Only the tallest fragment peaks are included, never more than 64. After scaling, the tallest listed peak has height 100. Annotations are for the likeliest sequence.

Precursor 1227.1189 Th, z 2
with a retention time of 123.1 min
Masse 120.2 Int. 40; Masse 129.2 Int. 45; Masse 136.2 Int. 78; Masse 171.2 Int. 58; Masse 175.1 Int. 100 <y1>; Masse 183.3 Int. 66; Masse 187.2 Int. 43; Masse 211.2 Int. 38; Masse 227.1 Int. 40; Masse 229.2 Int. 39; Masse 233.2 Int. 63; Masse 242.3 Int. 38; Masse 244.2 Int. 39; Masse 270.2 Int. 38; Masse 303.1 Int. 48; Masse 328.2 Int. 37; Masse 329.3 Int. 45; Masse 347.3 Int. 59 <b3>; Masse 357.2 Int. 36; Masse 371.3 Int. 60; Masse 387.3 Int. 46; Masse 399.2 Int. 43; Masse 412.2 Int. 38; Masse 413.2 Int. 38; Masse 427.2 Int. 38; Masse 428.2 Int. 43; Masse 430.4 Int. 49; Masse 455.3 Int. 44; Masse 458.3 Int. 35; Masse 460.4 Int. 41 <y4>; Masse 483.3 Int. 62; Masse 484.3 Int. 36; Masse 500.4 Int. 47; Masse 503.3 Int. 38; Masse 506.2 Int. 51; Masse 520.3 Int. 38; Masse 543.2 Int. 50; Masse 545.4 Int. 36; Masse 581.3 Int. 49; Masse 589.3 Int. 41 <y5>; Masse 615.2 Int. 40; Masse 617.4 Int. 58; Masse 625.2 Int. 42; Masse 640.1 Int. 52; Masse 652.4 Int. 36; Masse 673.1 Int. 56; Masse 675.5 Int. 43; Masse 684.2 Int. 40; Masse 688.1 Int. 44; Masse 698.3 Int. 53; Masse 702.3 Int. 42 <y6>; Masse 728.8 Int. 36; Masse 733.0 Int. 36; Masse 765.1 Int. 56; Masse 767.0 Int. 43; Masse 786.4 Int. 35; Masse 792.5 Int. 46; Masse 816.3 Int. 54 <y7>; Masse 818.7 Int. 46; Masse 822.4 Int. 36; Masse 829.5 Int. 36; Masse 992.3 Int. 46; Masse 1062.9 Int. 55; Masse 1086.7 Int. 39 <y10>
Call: FAQFTSLQSDLENGVNLEATIR
Certainty: 90%
PTMs: none; Calculated monoisotopic mass: 2452.2234 Da; Precursor mass error: -0.1 ppm; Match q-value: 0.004; Precursor neutral mass: 2452.223 Da

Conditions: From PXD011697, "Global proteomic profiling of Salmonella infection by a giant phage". Recorded for this sample: organism: Salmonella enterica serovar Typhimurium; material: cells; medium: M9CA medium with glucose. Digestion enzyme: trypsin. MS/MS acquired on Orbitrap Fusion Lumos. Expect fragment mass errors of up to 0.5 m/z.